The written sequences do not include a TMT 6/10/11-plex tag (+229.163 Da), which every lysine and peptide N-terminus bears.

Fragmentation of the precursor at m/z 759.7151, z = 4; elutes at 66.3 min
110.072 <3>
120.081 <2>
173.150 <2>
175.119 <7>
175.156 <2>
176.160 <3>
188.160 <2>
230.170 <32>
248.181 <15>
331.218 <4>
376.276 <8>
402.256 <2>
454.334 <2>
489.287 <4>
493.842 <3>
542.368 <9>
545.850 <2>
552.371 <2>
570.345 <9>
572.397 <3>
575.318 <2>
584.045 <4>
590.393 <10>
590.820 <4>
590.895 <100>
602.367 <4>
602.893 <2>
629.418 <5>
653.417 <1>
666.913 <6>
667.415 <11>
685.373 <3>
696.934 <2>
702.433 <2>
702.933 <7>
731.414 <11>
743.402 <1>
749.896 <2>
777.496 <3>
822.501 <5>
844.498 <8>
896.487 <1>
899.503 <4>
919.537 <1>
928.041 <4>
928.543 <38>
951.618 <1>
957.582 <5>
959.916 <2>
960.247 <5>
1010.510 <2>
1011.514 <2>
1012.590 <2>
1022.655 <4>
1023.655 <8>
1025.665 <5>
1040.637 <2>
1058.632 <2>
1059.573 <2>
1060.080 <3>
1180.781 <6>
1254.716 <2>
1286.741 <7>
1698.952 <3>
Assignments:
- 590.90: y7²⁺
- 928.54: b13²⁺
- 230.17: cleaved tag
- 731.41: b5
- 542.37: y6²⁺
- 570.35: internal-DKP
- 376.28: y1
- 844.50: b6
- 1286.74: b10
- 1180.78: y7
- 822.50: b11²⁺
- 629.42: y4
- 957.58: b7
- 489.29: b3
- 602.37: b4
- 584.05: y10³⁺
- 331.22: b1
- 685.37: internal-DKPD
- 572.40: y3
- 493.84: y5²⁺
- 402.26: b2
- 1058.63: b8
- 696.93: y9²⁺
- 552.37: internal-PPK
- 919.54: b13-H2O²⁺
Matches:
1. TASIEIITLDKPDPPKGPVK (confident, 99%)
PTMs: only the fixed ones | Calculated mass: 3034.8453 Da | Precursor mass error: -4.6 ppm | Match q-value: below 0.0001 | Protein match: Titin (TTN, A0A5F5PKC5) | Organism: Equus caballus | Neutral mass: 3034.831 Da | Order not fixed by the main ion series: L9-D10, P12-D13, P18-V19

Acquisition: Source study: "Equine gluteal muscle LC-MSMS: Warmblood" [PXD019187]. In terms of species, the sample is from Equus caballus. Sample details: strain: Warmblood; material: gluteus medius muscle; mixed groups: myofibrillar myopathy and control horses in one TMT10 set; extract: RIPA buffer protein extract, tryptic peptides. Protease used: trypsin. Instrument of acquisition: Q Exactive HF.